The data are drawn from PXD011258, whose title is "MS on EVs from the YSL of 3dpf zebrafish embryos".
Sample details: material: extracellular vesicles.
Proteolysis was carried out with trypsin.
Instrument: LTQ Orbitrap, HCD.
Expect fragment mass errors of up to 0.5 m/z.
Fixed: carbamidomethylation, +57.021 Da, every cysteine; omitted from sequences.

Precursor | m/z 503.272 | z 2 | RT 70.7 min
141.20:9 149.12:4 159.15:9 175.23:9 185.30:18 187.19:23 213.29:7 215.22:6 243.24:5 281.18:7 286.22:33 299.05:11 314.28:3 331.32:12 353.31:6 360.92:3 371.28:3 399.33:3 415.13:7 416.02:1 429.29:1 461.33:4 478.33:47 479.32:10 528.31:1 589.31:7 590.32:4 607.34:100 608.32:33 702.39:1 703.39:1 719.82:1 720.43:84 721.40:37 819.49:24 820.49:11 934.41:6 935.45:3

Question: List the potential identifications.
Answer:
#1 ADVIEFGVR, confident

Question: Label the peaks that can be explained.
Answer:
a2 159.15
y1 175.23
b2 187.19
b3 286.22
y3-NH3 314.28
y3 331.32
y6^2+ 360.92
a4 371.28
b4 399.33
y4-NH3 461.33
y4 478.33
y4 13C 479.32
b5 528.31
y5-H2O 589.31
y5 607.34
y5 13C 608.32
y6-H2O 702.39
y6-NH3 703.39
y6 720.43
y6 13C 721.40
y7 819.49
y7 13C 820.49
y8 934.41
y8 13C 935.45

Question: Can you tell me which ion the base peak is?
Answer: The signal at m/z 607.34 is annotated y5: the last 5 residues (EFGVR), charge 1+.

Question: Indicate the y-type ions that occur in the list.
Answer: y1, y3, y4, y5, y6, y7 and y8.

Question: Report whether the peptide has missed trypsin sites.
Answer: The peptide contains none.